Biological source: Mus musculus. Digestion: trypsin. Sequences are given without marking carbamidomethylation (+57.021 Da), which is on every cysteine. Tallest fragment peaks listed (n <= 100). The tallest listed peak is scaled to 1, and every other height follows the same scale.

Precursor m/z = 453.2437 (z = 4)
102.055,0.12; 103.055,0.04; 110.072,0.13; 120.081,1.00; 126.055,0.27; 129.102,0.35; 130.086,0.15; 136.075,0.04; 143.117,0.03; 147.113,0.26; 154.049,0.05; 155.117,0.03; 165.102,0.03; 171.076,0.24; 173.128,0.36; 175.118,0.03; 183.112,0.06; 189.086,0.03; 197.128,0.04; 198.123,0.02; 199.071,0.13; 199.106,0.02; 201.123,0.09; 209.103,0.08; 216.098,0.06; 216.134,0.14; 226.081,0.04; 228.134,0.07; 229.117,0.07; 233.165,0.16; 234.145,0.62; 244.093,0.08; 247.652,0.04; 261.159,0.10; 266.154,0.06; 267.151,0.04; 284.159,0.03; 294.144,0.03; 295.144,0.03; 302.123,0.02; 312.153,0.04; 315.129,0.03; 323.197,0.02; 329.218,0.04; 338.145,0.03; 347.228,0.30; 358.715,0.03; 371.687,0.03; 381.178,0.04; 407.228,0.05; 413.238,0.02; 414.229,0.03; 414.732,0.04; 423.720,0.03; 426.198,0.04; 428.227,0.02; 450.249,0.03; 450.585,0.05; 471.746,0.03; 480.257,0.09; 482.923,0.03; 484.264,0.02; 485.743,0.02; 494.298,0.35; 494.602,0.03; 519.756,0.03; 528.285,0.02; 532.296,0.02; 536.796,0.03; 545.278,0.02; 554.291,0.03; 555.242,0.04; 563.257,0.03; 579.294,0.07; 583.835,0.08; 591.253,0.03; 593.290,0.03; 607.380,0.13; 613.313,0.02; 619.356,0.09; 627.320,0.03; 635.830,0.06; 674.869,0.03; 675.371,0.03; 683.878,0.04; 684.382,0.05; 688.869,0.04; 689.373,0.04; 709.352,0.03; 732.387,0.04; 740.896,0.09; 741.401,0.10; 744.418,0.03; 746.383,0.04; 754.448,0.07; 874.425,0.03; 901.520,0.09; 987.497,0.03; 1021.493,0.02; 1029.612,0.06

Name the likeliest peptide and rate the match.
ESLNEAHKFFLFLSK, probability 99%

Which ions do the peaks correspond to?
102.055 = a1, 110.072 = immonium H, 120.081 = immonium F, 129.102 = y1-H2O, 130.086 = y1-NH3, 147.113 = y1, 173.128 = int(SL-CO), 183.112 = int(SL-H2O), 189.086 = a2, 199.071 = b2-H2O, 201.123 = int(SL), 209.103 = int(AH), 216.098 = int(NE-CO), 216.134 = y2-H2O, 226.081 = int(NE-H2O), 228.134 = int(LN), 233.165 = int(FL-CO), 234.145 = y2, 244.093 = int(NE), 247.652 = y4^2, 261.159 = int(FL), 267.151 = int(FF-CO), 295.144 = int(FF), 312.153 = b3-H2O, 315.129 = int(NEA), 329.218 = y3-H2O, 338.145 = int(EAH), 347.228 = y3, 413.238 = y10^3, 426.198 = b4-H2O, 484.264 = int(AHKF), 494.298 = y4, 519.756 = b9-H2O^2, 555.242 = b5-H2O, 583.835 = y9^2, 593.290 = b10-H2O^2, 607.380 = y5, 619.356 = y10^2, 674.869 = y11-H2O^2, 675.371 = y11-NH3^2, 683.878 = y11^2, 684.382 = y11^2 M+1, 732.387 = y12-NH3^2, 740.896 = y12^2, 741.401 = y12^2 M+1, 754.448 = y6, 901.520 = y7, 1029.612 = y8

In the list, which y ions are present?
y1, y2, y3, y4, y5, y6, y7, y8, y9, y10, y11 and y12.

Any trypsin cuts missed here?
After K8; 1 in total.